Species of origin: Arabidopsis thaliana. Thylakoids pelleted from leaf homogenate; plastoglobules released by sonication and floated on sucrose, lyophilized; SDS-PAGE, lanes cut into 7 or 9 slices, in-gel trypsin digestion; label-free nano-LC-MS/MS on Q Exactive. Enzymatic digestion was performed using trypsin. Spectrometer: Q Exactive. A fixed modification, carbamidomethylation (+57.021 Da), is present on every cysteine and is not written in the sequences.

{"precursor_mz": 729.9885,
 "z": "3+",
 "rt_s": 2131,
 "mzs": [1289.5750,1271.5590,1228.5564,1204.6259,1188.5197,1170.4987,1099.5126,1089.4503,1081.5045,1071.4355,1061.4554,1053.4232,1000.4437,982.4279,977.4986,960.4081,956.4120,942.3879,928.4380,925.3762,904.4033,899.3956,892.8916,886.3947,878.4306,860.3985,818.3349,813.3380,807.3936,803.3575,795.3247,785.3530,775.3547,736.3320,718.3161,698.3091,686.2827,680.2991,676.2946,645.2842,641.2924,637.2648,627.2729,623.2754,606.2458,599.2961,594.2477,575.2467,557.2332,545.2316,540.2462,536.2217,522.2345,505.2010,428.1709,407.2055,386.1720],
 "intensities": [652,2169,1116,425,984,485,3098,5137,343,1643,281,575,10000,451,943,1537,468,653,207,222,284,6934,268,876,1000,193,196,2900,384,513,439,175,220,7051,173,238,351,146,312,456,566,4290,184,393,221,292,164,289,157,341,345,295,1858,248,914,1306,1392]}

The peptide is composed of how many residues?
The peptide has 20 residues.

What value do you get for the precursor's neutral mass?
2186.944 Da, obtained as 3 × (m/z − 1.00728).

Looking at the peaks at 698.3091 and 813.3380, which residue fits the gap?
The separation is 115.0289, consistent with aspartate (D) at residue mass 115.0269.

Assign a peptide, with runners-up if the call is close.
  PSSNPGTGDFEVTYVDDTMR (firm)

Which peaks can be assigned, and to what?
y3 +TMR at 407.2055, y4 +D at 522.2345, y5 +D at 637.2648, y6 +V at 736.3320, y7 +Y at 899.3956, y8 +T at 1000.4437, y9 +V at 1099.5126, y10 +E at 1228.5564, b4 at 386.1720, b6 +PG at 540.2462, b7 +T at 641.2924, b8 +G at 698.3091, b9 +D at 813.3380, b10 +F at 960.4081, b11 +E at 1089.4503, b12 +V at 1188.5197, b13 +T at 1289.5750, y6-H2O at 718.3161, y8-H2O at 982.4279, y9-H2O at 1081.5045, y16-H2O 2+ at 892.8916, b7-H2O at 623.2754, b8-H2O at 680.2991, b9-H2O at 795.3247, b10-H2O at 942.3879, b11-H2O at 1071.4355, b12-H2O at 1170.4987, b13-H2O at 1271.5590, a11 at 1061.4554, PGTGDF internal at 575.2467

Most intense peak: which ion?
At m/z 1000.4437: y8, corresponding to the last 8 residues (TYVDDTMR), charge 1+.